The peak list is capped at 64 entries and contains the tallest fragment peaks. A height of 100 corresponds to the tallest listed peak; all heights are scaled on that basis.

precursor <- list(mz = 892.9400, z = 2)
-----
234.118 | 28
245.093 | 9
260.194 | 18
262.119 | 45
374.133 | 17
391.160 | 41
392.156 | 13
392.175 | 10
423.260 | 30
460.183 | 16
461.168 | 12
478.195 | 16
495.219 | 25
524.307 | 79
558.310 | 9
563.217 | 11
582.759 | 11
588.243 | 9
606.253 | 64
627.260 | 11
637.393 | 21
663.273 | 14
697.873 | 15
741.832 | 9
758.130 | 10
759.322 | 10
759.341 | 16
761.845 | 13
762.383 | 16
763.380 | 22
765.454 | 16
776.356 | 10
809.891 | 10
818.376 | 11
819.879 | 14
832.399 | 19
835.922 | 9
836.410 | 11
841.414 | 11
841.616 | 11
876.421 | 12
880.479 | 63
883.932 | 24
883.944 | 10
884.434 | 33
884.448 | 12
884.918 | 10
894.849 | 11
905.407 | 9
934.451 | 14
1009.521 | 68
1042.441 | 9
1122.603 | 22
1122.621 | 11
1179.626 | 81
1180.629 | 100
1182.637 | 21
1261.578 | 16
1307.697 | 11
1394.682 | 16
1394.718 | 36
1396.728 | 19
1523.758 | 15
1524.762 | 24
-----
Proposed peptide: NFESQGLEDQITYIK
Match confidence: confident
Modifications: none | Chemical formula: C79H121N19O28 | Calculated monoisotopic mass: 1783.8628 Da | Matched intensity: 70% | Cleavages seen: 13 of 14 | Protein: Peptidase T (NEF87_000670, A0ABY6HLJ0) | Location: 287-301 | Observed mass: 1783.865 Da
Matched peaks: 245.093 -> b2-NH3, 260.194 -> y2, 262.119 -> b2, 374.133 -> b3-NH3, 391.160 -> b3, 423.260 -> y3, 460.183 -> b4-H2O, 461.168 -> b4-NH3, 478.195 -> b4, 524.307 -> y4, 588.243 -> b5-H2O, 606.253 -> b5, 637.393 -> y5, 663.273 -> b6, 697.873 -> y12 2+, 759.322 -> b7-NH3, 762.383 -> y13 2+, 765.454 -> y6, 776.356 -> b7, 835.922 -> y14 2+, 880.479 -> y7, 883.932 -> parent-H2O 2+, 884.434 -> parent-NH3 2+, 905.407 -> b8, 1009.521 -> y8, 1122.603 -> y9, 1179.626 -> y10, 1180.629 -> y10 iso1, 1261.578 -> b11, 1307.697 -> y11, 1394.718 -> y12, 1523.758 -> y13, 1524.762 -> y13 iso1

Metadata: Sampled organism(s): Candidatus Lokiarchaeum ossiferum. Sample conditions: material: formaldehyde-crosslinked cell lysate; treatment: IgG beads (control); extract: immunoprecipitation, on-bead digest. Digestion: trypsin. Recorded on timsTOF HT.